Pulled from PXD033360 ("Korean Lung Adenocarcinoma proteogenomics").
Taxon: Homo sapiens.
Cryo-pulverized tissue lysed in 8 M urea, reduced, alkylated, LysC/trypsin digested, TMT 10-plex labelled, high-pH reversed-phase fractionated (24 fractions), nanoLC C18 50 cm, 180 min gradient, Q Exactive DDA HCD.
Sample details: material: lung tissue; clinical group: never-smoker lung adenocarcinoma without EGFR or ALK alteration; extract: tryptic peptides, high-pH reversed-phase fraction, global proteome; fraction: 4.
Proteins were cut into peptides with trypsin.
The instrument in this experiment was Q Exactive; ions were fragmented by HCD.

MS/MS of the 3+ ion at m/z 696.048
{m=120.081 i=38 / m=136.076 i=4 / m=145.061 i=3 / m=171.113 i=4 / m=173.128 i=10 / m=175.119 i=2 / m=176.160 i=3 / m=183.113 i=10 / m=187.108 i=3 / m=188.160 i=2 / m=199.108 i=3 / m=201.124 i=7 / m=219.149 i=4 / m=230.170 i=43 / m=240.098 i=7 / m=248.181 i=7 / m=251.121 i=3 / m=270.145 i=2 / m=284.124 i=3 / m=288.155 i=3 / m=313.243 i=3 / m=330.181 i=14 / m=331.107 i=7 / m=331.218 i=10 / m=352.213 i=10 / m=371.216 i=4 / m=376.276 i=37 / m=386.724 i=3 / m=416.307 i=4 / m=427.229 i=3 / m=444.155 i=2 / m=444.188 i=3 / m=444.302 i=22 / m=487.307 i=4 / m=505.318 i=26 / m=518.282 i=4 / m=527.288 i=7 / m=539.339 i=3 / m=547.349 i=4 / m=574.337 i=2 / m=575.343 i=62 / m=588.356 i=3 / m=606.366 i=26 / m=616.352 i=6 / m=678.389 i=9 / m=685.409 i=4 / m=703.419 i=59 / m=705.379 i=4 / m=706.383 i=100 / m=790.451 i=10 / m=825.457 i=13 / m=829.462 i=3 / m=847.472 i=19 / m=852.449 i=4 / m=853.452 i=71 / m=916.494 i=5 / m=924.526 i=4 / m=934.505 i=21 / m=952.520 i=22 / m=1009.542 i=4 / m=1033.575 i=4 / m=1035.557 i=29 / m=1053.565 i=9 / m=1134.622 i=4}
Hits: {"(tmt)-TLMMFVTVSGSPTEK(tmt)": 0.99}
Modified residues: a TMT 6/10/11-plex tag on the N-terminus and a TMT 6/10/11-plex tag on K15 | Monoisotopic mass: 2085.1256 Da | Intensity explained: 87% | Bonds covered: 14 of 14 | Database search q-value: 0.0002 | From protein: LRP chaperone MESD (MESD, Q14696) | Residues: 113-127 | Protein's organism: Homo sapiens | Observed mass: 2085.122 Da | Order taken from the database: none
Explained peaks: 376.276 -> y1 +K(tmt), 505.318 -> y2 +E, 606.366 -> y3 +T, 703.419 -> y4 +P, 352.213 -> y4^2, 790.451 -> y5 +S, 847.472 -> y6 +G, 934.505 -> y7 +S, 1033.575 -> y8 +V, 1134.622 -> y9 +T, 331.218 -> b1 +(tmt)-T, 444.302 -> b2 +L, 575.343 -> b3 +M, 706.383 -> b4 +M, 853.452 -> b5 +F, 952.520 -> b6 +V, 1053.565 -> b7 +T, 487.307 -> y2-H2O, 588.356 -> y3-H2O, 685.409 -> y4-H2O, 386.724 -> y5-H2O^2, 829.462 -> y6-H2O, 916.494 -> y7-H2O, 1035.557 -> b7-H2O, 416.307 -> a2, 547.349 -> a3, 678.389 -> a4, 825.457 -> a5, 924.526 -> a6, 145.061 -> int(SG), 171.113 -> int(PT-CO), 173.128 -> int(VT-CO), 183.113 -> int(VT-H2O), 187.108 -> int(VS), 199.108 -> int(PT), 201.124 -> int(VT), 270.145 -> int(TVS-H2O), 288.155 -> int(TVS), 120.081 -> imm F, 230.170 -> tag ion